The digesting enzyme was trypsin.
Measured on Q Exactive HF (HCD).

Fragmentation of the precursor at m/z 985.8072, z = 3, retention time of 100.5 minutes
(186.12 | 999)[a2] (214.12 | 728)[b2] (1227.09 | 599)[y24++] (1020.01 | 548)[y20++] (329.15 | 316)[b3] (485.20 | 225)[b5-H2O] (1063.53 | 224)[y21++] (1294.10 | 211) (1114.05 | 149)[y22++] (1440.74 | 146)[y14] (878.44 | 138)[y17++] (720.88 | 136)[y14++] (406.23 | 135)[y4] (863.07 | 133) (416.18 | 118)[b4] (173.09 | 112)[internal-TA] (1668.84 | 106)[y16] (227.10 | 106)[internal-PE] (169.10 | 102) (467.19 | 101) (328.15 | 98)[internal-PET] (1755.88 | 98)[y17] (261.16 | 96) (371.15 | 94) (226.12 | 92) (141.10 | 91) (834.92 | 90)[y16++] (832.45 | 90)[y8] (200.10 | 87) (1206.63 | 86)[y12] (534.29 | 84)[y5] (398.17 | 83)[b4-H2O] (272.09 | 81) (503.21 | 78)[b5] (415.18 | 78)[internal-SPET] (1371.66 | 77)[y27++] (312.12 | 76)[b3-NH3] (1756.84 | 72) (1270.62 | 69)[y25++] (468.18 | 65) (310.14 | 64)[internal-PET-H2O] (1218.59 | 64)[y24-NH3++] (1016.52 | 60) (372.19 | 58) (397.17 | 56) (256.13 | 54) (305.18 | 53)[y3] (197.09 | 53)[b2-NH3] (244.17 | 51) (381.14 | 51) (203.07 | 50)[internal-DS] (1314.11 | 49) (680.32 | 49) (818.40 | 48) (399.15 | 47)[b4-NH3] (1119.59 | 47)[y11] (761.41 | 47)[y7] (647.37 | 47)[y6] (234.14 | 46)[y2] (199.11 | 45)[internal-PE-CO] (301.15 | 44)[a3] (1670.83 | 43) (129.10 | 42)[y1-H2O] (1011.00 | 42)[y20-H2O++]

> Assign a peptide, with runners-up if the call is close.
#1 NVDSSPETSPSVSPMPHSSSIANLQTASK | 99%

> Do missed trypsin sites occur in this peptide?
No, none.

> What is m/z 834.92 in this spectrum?
The m/z 834.92 peak is y16++, meaning the last 16 residues (PMPHSSSIANLQTASK), charge 2+.

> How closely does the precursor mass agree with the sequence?
Theory gives m/z 985.8049; the error is then +2.4 ppm.